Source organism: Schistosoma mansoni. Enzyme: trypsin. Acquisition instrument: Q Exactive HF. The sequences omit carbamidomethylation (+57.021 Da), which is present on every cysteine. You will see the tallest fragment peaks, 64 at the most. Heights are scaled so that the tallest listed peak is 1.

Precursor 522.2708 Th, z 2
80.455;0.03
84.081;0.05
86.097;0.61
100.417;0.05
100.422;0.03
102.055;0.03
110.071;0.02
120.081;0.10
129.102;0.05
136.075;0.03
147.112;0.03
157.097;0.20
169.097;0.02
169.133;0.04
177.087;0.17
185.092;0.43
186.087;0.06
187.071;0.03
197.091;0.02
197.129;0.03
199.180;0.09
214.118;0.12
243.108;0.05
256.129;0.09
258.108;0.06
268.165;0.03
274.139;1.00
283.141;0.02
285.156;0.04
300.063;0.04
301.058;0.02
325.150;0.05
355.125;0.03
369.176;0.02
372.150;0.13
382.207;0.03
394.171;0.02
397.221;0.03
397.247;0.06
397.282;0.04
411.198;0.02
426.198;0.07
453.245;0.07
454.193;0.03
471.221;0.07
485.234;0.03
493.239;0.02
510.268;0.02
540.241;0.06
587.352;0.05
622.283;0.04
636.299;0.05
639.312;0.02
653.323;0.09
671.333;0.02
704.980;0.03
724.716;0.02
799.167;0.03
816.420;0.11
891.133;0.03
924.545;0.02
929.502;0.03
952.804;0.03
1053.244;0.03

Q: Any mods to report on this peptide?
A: Negative.

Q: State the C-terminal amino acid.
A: Alanine (A).

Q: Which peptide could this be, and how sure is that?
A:
#1 VNAGEISVPSA | very high, 99%

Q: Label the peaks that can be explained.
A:
y(3): 274.139
imm L/I: 86.097
int. PS: 185.092
int. PS-28: 157.097
y(2): 177.087
int. NAGE: 372.150
b(2): 214.118
y(3)-18: 256.129
b(7)-18: 653.323
b(5): 471.221
int. NA: 186.087
int. AGE: 258.108
b(4)-17: 325.150
int. NAG: 243.108
int. VP-28: 169.133
b(3): 285.156
b(5)-17: 454.193
int. GE: 187.071
imm E: 102.055
int. VP: 197.129
b(7): 671.333
b(2)-17: 197.091